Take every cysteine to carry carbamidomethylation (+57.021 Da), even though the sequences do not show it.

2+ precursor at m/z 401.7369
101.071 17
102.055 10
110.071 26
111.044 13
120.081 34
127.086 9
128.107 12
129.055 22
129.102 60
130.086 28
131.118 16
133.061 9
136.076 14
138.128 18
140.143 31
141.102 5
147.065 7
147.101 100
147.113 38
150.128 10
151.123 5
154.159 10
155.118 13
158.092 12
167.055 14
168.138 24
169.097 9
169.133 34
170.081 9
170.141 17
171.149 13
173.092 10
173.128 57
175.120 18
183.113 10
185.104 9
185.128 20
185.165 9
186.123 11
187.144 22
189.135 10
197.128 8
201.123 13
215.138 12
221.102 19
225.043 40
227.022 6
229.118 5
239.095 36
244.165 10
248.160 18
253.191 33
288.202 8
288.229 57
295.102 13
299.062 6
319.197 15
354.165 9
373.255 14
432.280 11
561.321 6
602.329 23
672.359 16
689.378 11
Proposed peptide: IQELATK 90%
Modifications: none
Error: -0.5 ppm
Matched intensity: 20%
Bonds covered: 6 of 6
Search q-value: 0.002
Annotated peaks: [(101.07, "imm Q"), (102.06, "imm E"), (129.10, "y1-H2O"), (130.09, "y1-NH3"), (147.11, "y1"), (248.16, "y2"), (319.20, "y3"), (354.17, "b3-NH3"), (432.28, "y4"), (561.32, "y5"), (672.36, "y6-NH3"), (689.38, "y6")]

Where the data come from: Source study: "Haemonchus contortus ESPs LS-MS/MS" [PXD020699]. Taxon: Haemonchus contortus. The study looks for Haemonchus contortus excretory-secretory proteins that bind goat TGF-β1, a cytokine regulating immunity in nematode infection. ESPs were incubated with recombinant goat TGF-β1 and co-immunoprecipitated with anti-TGF-β1 antibody, with normal mouse IgG as negative control, and precipitates were identified by shotgun LC-MS/MS. Protease: trypsin. Acquisition details: instrument Q Exactive, fragmentation HCD.